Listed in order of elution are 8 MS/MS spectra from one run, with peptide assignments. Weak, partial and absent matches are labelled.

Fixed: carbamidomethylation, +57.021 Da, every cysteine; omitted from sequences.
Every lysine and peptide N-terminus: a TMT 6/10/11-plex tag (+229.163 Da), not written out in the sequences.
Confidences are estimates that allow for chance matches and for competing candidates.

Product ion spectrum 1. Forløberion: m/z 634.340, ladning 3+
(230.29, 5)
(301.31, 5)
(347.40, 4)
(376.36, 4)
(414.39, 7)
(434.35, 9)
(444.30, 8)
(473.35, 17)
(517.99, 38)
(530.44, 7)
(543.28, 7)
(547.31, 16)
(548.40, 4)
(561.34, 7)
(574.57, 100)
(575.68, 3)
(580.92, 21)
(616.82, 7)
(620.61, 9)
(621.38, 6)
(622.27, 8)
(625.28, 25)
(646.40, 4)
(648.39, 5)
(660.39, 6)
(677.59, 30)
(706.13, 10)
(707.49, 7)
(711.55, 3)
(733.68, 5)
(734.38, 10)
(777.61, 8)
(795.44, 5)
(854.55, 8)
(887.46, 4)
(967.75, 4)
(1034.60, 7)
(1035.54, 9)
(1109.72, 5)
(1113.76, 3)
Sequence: FVAVSGDGDYIISTAR as its M+1 isotope
Estimated confidence: 85%
Also possible: none close
Share of listed intensity explained: 24%
Order not fixed by the main ion series: F1-V4, S5-Y10, T14-R16
Peak assignments: 347.40 (y3), 434.35 (y4), 547.31 (y5 or b3), 620.61 (b10 2+), 646.40 (b4), 660.39 (y6), 677.59 (y13 2+ or b11 2+), 734.38 (b12 2+), 777.61 (b13 2+), 854.55 (b15-H2O 2+), 887.46 (b7-H2O)

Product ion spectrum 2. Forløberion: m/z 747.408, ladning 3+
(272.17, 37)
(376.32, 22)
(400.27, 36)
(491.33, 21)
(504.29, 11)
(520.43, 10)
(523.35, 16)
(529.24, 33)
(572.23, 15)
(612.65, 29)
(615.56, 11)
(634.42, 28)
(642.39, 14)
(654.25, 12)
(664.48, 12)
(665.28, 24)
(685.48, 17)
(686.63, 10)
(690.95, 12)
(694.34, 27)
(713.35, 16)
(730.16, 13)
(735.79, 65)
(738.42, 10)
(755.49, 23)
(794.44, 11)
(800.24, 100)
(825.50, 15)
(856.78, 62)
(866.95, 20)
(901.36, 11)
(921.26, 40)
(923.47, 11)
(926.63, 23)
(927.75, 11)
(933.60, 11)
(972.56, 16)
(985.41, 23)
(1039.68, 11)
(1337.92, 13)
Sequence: NEVLAGLLN[+0.9840]GSTQALEQPR
Estimated confidence: 70%
Also possible: NEVLAGLLNGSTQ[+0.9840]ALEQPR (prob. 25%)
Peak assignments under the best match: 272.17 (y2), 400.27 (y3), 520.43 (b8 2+), 529.24 (y4), 572.23 (b3), 642.39 (y5), 685.48 (b4), 713.35 (y6), 738.42 (b5-H2O), 755.49 (b13-H2O 2+), 800.24 (b14 2+), 856.78 (b15 2+), 921.26 (b16 2+), 926.63 (b7), 927.75 (b7 isotope), 985.41 (b17 2+), 1039.68 (b8)

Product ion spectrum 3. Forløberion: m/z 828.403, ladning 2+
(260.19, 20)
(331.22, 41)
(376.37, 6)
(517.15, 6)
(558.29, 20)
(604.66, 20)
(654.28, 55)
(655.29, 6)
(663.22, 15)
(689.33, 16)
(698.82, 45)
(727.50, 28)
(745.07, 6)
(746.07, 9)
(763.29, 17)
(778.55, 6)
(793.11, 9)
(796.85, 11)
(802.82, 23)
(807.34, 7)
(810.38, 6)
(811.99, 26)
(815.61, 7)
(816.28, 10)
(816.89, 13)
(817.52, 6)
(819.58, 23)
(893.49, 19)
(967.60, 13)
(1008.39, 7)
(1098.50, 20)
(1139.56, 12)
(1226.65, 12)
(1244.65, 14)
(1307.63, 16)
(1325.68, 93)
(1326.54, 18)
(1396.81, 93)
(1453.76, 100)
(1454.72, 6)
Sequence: SAAVMGFDMSVAGPS
Estimated confidence: 99%
Also possible: none close
Share of listed intensity explained: 63%
Order not fixed by the main ion series: S1-V4, G6-F7, P14-S15
Peak assignments: 260.19 (y3), 331.22 (y4), 517.15 (y6), 558.29 (b4), 689.33 (b5), 763.29 (y8), 819.58 (precursor-H2O 2+), 893.49 (b7), 967.60 (y10), 1008.39 (b8), 1098.50 (y11), 1139.56 (b9), 1226.65 (b10), 1307.63 (b11-H2O), 1325.68 (b11), 1326.54 (b11 isotope), 1396.81 (b12), 1453.76 (b13), 1454.72 (b13 isotope)

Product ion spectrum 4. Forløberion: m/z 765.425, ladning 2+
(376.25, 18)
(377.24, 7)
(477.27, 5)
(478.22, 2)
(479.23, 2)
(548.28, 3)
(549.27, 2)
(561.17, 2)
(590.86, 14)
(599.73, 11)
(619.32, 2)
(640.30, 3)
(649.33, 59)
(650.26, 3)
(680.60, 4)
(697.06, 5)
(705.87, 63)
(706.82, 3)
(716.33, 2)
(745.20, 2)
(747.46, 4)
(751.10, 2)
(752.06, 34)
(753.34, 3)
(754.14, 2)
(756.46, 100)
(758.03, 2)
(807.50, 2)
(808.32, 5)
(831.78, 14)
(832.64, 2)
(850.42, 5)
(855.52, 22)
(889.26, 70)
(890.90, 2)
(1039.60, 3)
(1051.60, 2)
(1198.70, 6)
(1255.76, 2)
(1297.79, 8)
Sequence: YSTGLVNSFVLT
Estimated confidence: 90%
Also possible: none close
Share of listed intensity explained: 26%
Order not fixed by the main ion series: Y1-V6, N7-S8, L11-T12
Peak assignments: 548.28 (y5-H2O), 680.60 (y6), 756.46 (precursor-H2O 2+), 850.42 (b6), 1051.60 (b8), 1198.70 (b9), 1297.79 (b10)

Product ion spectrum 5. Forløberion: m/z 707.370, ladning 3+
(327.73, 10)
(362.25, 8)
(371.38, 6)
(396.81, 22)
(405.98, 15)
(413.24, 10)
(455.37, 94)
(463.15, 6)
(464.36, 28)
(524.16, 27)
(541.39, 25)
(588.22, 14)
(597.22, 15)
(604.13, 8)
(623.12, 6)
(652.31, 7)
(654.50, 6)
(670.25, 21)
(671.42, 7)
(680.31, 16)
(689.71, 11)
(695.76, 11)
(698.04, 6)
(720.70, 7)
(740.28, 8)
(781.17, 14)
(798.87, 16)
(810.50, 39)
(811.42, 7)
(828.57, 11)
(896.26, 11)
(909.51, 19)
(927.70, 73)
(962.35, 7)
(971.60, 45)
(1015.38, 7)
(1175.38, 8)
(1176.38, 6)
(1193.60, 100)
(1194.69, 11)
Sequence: VLVISSVPSLDTGVCNAC
Estimated confidence: 99%
Also possible: none close
Share of listed intensity explained: 64%
Order not fixed by the main ion series: V1-V3, P8-L10, C15-A17
Peak assignments: 327.73 (b4 2+), 464.36 (b7 2+), 524.16 (y4), 541.39 (b3), 604.13 (b10-H2O 2+), 623.12 (y5), 654.50 (b4), 670.25 (b11 2+), 680.31 (y6), 781.17 (y7), 798.87 (b14 2+), 810.50 (b6-H2O), 811.42 (b6-H2O isotope), 828.57 (b6), 896.26 (y8), 909.51 (b7-H2O), 927.70 (b7), 971.60 (b17 2+), 1193.60 (y11), 1194.69 (y11 isotope)

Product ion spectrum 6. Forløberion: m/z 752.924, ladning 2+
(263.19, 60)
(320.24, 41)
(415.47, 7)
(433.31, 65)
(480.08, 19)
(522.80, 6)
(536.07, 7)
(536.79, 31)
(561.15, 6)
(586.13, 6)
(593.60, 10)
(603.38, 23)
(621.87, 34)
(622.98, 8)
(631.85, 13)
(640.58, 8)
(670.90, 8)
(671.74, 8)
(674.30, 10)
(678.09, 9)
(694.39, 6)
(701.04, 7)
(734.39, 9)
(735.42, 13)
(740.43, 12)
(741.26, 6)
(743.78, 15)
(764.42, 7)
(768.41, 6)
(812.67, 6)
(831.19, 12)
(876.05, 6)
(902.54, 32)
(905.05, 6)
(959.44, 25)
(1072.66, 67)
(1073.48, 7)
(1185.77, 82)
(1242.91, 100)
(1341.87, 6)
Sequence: LSMAQAAGILGPF
Estimated confidence: 99%
Also possible: none close
Share of listed intensity explained: 65%
Order not fixed by the main ion series: L1-A6, P12-F13
Peak assignments: 263.19 (y2), 320.24 (y3), 433.31 (y4), 603.38 (y6), 674.30 (y7), 743.78 (precursor-H2O 2+), 902.54 (b7), 959.44 (b8), 1072.66 (b9), 1073.48 (b9 isotope), 1185.77 (b10), 1242.91 (b11)

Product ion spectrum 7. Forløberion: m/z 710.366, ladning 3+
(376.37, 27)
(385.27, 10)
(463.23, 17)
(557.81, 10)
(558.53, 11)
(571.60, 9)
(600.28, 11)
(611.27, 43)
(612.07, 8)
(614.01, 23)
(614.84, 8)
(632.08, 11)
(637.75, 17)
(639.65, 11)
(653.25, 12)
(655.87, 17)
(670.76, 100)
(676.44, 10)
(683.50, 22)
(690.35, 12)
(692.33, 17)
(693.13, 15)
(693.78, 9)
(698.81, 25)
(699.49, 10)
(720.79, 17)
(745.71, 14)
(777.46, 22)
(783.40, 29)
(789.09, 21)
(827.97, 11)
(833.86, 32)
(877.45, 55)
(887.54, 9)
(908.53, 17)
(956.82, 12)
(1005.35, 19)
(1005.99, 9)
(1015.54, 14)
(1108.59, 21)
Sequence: YYNIPVEIPAGFEMGVT
Estimated confidence: 85%
Also possible: none close
Share of listed intensity explained: 18%
Order not fixed by the main ion series: Y1-I4, P5-E7, P9-G11, F12-V16
Peak assignments: 611.27 (b8 2+), 683.50 (y6), 783.40 (b4), 908.53 (y9), 1005.99 (b16 2+), 1108.59 (b7)

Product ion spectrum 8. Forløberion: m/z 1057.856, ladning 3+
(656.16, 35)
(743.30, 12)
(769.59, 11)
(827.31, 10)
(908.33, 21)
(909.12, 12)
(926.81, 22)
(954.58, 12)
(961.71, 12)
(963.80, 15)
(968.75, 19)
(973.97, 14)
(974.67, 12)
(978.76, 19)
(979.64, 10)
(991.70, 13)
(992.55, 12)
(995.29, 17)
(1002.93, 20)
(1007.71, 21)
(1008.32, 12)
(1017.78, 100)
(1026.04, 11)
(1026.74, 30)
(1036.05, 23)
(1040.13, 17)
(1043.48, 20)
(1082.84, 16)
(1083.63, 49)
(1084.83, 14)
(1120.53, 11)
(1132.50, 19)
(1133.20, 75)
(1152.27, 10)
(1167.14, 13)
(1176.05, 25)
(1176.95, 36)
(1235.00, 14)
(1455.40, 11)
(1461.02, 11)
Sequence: NCIVSGGPSTWTAQYTVLVSDPEGAVSF
Estimated confidence: 60%
Also possible: none close
Peak assignments: 908.33 (y9), 926.81 (b15 2+), 1007.71 (y10), 1017.78 (b17-H2O 2+), 1026.74 (b17 2+), 1120.53 (y11), 1132.50 (b19 2+), 1167.14 (b20-H2O 2+)

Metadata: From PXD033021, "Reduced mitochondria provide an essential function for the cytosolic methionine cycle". The specimen is from Paratrimastix pyriformis. Sample details: material: cells; tmt channels: differential centrifugation subcellular fractions (LOPIT). The digesting enzyme was trypsin. Spectra were recorded on Orbitrap Fusion using CID fragmentation. Fragment masses are of low resolution, good to about 0.5 m/z.